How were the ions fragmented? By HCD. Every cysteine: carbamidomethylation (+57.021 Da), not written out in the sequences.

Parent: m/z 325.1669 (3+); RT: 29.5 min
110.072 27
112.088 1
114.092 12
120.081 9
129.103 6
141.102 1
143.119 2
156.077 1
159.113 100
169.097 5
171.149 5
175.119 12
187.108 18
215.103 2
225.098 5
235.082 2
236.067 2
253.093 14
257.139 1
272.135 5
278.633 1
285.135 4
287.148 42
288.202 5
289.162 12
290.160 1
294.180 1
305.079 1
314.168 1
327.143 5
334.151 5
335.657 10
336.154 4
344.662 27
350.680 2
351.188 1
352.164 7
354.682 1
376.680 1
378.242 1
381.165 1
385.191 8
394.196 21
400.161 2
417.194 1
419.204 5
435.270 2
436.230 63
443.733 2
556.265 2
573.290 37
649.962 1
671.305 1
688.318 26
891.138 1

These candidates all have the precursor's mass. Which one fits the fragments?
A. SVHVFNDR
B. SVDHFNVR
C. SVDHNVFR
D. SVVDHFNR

SVVDHFNR, option D. Matched b and y ion counts: 4 for A, 4 for B, 4 for C and 10 for D.

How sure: near certain, 99%
What each peak is:
175.119,y1
289.162,y2
436.230,y3
573.290,y4
287.148,y4++
688.318,y5
344.662,y5++
394.196,y6++
443.733,y7++
187.108,b2
272.135,y2-NH3
419.204,y3-NH3
556.265,y4-NH3
278.633,y4-NH3++
335.657,y5-H2O++
385.191,y6-H2O++
169.097,b2-H2O
159.113,a2
215.103,int. VD
225.098,int. DH-CO
253.093,int. DH
257.139,int. HF-CO
285.135,int. HF
352.164,int. VDH
400.161,int. DHF
110.072,immonium H
112.088,immonium R-NH3
120.081,immonium F